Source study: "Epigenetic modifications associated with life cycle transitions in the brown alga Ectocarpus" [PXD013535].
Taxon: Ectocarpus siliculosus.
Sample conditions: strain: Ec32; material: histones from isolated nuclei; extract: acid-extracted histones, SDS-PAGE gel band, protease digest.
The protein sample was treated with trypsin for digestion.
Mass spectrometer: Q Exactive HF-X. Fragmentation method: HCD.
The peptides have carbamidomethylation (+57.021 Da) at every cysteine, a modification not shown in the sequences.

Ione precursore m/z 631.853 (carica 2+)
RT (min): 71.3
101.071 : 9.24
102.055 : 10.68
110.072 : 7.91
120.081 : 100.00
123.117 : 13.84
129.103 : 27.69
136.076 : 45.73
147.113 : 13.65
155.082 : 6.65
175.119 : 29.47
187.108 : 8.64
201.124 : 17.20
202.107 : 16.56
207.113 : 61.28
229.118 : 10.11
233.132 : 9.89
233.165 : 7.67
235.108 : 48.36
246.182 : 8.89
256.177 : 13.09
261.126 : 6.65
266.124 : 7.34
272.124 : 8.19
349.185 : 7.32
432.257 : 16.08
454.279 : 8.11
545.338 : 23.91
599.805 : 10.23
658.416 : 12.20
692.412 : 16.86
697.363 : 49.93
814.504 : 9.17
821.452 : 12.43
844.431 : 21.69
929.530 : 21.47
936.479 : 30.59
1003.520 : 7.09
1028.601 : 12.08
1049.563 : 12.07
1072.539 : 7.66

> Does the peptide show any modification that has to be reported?
None to report.

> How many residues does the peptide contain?
Peptide length = 12 residues.

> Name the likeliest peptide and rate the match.
- AYVDGVLALDVK: almost certain

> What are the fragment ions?
129.103 is y1-H2O+ | 136.076 is imm Y | 147.113 is y1+ | 207.113 is a2+ | 235.108 is b2+ | 246.182 is y2+ | 272.124 is int(VDG) | 658.416 is y6+ | 814.504 is y8+ | 929.530 is y9+ | 1028.601 is y10+

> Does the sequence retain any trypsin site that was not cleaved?
No, none.